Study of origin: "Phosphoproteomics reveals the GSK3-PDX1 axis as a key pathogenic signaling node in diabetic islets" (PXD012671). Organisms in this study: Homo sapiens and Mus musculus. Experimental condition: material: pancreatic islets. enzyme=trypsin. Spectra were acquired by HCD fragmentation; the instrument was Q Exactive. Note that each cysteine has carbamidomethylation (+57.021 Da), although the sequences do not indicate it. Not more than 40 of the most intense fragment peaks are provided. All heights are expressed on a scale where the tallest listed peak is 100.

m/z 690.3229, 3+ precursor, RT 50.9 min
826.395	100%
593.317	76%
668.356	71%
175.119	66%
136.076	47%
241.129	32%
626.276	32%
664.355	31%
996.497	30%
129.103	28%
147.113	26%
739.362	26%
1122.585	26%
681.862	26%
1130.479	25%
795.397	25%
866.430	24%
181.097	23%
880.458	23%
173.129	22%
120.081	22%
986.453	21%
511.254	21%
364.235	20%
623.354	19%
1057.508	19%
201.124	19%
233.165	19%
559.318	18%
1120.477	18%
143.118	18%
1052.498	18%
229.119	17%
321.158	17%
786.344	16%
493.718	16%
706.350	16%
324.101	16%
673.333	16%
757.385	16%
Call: IIHGSESM[Oxidation]DSGISLDNSYK [very strong, 99%]
Mods: oxidation on M8
Mass error: +2.4 ppm
Explained intensity: 35%
Source protein: Caspase-3 (CASP3, P42574)
Location: 20-38
Species: Homo sapiens
Stretches of unproven order: I1-H3, G4-D9, N16-Y18
Peak annotations:
- y1-H2O, 129.10
- immonium Y, 136.08
- y1, 147.11
- b3, 364.24
- b9^2, 493.72
- y4, 511.25
- y5, 626.28
- b7-H2O, 706.35
- y6, 739.36
- y7, 826.40
- y9, 996.50
- b11, 1130.48